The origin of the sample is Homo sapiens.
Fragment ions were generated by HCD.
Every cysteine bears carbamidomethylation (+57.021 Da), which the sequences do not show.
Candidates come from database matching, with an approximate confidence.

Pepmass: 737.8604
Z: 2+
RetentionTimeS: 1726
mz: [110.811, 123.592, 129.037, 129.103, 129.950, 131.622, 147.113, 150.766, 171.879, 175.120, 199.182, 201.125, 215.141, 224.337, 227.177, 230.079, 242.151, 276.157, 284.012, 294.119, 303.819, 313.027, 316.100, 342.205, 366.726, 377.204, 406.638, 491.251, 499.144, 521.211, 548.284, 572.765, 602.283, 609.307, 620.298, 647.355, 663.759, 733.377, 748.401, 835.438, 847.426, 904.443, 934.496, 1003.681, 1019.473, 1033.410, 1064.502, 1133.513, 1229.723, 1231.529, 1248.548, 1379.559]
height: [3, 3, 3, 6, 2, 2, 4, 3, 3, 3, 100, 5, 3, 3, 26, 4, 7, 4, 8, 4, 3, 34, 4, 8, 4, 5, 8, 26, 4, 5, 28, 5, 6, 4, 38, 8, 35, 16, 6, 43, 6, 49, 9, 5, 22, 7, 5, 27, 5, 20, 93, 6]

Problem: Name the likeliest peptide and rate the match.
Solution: LIDNDGNIENTEK
Reliability: 0.99
Other candidates: none in contention

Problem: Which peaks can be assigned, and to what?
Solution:
a2: 199.182
y11: 1248.548
y8: 904.443
y5: 620.298
y10: 1133.513
b2: 227.177
y4: 491.251
y9: 1019.473
y11-NH3: 1231.529
y6: 733.377
b3: 342.205
y7: 847.426
y1-H2O: 129.103
y5-H2O: 602.283
y3: 377.204
y2: 276.157
int. DN: 230.079
y1: 147.113